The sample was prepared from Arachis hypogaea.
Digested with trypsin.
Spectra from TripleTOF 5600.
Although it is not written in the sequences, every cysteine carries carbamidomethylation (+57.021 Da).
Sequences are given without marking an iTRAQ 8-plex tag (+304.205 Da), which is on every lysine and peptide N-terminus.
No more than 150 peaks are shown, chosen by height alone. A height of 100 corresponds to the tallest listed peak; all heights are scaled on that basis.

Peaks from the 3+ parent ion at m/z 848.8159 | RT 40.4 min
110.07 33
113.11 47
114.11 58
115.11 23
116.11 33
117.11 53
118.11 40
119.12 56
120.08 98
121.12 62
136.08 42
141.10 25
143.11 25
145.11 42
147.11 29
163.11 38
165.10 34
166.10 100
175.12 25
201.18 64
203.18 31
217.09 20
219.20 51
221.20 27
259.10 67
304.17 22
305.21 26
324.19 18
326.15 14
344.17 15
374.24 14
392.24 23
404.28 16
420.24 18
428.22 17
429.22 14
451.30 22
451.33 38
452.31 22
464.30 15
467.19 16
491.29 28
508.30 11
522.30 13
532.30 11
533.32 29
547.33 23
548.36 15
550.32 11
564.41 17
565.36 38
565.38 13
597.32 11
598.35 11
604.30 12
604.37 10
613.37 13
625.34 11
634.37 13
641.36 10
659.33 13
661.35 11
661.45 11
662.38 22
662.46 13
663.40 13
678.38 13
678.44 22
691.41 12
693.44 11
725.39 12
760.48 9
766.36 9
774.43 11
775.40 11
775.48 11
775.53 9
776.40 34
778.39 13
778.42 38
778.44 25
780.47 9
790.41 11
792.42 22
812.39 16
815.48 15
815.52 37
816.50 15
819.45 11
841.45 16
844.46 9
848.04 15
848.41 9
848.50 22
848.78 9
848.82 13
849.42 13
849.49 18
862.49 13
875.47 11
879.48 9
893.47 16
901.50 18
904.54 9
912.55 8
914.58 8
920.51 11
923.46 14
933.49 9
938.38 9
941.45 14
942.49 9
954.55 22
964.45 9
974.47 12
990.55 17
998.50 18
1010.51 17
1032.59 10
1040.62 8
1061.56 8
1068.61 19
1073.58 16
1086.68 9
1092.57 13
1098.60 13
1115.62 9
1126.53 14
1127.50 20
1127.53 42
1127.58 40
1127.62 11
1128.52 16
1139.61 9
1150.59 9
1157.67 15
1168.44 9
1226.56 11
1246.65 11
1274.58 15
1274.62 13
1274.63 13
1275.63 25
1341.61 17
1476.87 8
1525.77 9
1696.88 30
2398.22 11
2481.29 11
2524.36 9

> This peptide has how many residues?
18 residues.

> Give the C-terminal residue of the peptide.
K (lysine).

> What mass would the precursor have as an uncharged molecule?
That works out to 2543.426 Da: (m/z − 1.00728) × 3.

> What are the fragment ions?
451.33 = y1 +K, 565.36 = y2 +N, 678.44 = y3 +L, 914.58 = y5 +VH, 1157.67 = y8 +AAT, 392.24 = b1 +S, 550.32 = b3 +GT, 663.40 = b4 +I, 778.42 = b5 +D, 998.50 = b7 +YG, 1127.53 = b8 +E, 1274.62 = b9 +F, 875.47 = y13-17^2+, 532.30 = b3-18, 110.07 = Imm-H, 136.08 = Imm-Y, 305.21 = intact tag, 113.11 = reporter, 114.11 = reporter, 115.11 = reporter, 116.11 = reporter, 117.11 = reporter, 118.11 = reporter, 119.12 = reporter

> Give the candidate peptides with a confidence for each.
#1 SGTIDYGEFIAATVHLNK: 0.99

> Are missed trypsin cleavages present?
Missed sites: 0.

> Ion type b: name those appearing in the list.
b1, b3, b4, b5, b7, b8 and b9.